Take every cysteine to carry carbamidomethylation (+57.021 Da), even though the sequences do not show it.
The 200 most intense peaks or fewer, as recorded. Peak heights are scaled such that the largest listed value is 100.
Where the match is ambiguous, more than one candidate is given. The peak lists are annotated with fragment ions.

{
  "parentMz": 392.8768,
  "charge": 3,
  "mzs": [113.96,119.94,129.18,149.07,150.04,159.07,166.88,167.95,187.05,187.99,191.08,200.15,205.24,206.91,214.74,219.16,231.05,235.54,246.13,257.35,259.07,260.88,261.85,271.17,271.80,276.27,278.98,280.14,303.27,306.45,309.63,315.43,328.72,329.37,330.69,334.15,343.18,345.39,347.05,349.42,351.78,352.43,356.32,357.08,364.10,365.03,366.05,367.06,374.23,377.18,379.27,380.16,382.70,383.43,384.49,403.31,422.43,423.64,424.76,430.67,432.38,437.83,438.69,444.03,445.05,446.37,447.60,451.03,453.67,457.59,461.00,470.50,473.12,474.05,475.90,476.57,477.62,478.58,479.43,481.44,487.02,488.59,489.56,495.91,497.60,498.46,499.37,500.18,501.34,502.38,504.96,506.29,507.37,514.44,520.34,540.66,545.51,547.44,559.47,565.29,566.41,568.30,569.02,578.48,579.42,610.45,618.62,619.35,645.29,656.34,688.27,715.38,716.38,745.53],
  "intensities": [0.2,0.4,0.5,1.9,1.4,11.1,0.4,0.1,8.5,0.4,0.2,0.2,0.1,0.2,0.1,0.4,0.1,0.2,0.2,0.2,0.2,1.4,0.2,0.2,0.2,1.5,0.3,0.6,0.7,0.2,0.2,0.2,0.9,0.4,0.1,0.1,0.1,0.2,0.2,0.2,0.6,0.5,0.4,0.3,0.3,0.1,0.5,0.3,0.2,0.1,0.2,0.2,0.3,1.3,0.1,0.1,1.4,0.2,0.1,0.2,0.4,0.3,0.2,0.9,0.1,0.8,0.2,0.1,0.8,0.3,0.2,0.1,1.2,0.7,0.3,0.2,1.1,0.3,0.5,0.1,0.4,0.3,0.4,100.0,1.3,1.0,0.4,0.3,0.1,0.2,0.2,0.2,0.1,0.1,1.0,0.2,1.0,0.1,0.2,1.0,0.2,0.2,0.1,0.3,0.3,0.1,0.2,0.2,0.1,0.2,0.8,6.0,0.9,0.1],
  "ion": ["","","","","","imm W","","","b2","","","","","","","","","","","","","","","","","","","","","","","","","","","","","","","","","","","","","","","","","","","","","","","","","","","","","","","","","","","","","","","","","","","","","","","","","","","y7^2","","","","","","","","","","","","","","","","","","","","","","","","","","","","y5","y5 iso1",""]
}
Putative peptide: SVFKPWEQR
ID confidence: 98%
Competing matches: n/a
Precursor mass error: -0.1 ppm
Intensity explained: 75%
Backbone bonds with an ion: 2 of 8
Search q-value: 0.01
Observed mass: 1175.609 Da

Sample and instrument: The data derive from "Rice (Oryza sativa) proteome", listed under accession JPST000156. Sample: Oryza sativa. Sample conditions: material: undifferentiated cultured cells; extract: tryptic digest. The proteins underwent trypsin digestion. MS instrument: LTQ Orbitrap. The fragment scans are low resolution (about ±0.5 m/z).